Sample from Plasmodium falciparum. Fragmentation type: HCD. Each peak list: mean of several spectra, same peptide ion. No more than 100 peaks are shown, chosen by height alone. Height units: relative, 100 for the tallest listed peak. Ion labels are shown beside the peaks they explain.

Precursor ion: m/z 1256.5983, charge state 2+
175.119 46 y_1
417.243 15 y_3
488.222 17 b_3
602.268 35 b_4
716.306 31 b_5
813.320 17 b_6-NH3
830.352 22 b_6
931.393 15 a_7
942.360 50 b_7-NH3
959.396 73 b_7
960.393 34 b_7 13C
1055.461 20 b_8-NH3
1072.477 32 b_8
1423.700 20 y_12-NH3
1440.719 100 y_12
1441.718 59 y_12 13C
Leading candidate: [iTRAQ4plex]-DNNNNNELPNNQNTNQILER [90%]
Mods: an iTRAQ 4-plex tag on the N-terminus
Monoisotopic mass: 2511.1820 Da
Intensity explained: 100%